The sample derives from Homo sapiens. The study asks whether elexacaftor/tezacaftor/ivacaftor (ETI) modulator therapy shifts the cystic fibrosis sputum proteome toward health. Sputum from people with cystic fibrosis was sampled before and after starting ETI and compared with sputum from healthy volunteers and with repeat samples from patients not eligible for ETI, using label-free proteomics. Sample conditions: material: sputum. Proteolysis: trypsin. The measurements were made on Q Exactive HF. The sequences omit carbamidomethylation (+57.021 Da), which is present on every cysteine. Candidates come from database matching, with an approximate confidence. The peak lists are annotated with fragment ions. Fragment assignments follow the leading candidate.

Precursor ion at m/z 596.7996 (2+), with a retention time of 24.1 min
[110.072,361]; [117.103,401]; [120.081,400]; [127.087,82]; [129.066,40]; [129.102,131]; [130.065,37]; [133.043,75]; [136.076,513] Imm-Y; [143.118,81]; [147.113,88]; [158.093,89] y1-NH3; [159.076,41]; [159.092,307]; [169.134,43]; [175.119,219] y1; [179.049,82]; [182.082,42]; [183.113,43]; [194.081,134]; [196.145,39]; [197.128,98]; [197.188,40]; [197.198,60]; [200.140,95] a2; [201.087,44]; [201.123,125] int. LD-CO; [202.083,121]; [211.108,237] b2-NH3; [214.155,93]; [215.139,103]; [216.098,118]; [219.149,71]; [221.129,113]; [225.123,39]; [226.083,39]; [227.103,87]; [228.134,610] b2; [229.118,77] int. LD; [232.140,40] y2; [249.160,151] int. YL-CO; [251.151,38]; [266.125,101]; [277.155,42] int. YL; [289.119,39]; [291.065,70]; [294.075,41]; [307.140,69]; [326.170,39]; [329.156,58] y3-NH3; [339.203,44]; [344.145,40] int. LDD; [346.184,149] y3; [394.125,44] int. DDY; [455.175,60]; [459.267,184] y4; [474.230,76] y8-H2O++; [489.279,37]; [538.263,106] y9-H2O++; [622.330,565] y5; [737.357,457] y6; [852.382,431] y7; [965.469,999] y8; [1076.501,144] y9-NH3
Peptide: VQLDDYLNGR, 0.99
Modifications: none
Formula: C51H81N15O18
Monoisotopic mass: 1191.5884 Da
Intensity explained: 58%
Bonds covered: 8 of 9
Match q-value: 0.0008
Residues the ladder does not order: V1-Q2